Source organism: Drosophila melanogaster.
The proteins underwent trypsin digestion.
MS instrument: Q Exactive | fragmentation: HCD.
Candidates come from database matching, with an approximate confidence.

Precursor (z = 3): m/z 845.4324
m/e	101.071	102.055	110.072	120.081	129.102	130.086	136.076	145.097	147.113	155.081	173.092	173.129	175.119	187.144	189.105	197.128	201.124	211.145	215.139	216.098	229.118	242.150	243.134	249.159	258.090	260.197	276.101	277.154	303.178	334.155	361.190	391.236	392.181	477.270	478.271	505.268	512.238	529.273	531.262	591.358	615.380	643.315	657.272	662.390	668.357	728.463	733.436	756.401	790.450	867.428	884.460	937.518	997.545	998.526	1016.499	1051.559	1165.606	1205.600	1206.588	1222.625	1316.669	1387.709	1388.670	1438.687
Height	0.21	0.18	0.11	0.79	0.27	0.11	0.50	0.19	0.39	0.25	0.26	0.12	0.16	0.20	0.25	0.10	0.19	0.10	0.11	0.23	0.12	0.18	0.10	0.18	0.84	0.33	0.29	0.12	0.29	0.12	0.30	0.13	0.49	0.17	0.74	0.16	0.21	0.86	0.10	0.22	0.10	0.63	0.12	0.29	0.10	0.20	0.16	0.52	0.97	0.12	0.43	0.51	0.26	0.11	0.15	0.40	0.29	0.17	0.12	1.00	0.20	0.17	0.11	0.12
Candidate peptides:
- LYDIIEGETIAN[+0.9840]GFLQLNPEQR (confidence 0.95)
Monoisotopic mass: 2533.2700 Da | Mass error: +2.1 ppm | Explained intensity: 38% | Bonds covered: 12 of 21 | Precursor neutral mass: 2533.275 Da | Order taken from the database: L1-Y2, I5-I10, N12-F14, P19-E20
Ions assigned:
m/z 101.071: imm(Q)
m/z 102.055: imm(E)
m/z 120.081: imm(F)
m/z 136.076: imm(Y)
m/z 175.119: y1
m/z 249.159: a2
m/z 277.154: b2
m/z 303.178: y2
m/z 392.181: b3
m/z 477.270: a4
m/z 505.268: b4
m/z 512.238: y4-NH3
m/z 529.273: y4
m/z 643.315: y5
m/z 756.401: y6
m/z 867.428: y7-NH3
m/z 884.460: y7
m/z 997.545: y8
m/z 1016.499: b9-H2O
m/z 1316.669: y11
m/z 1387.709: y12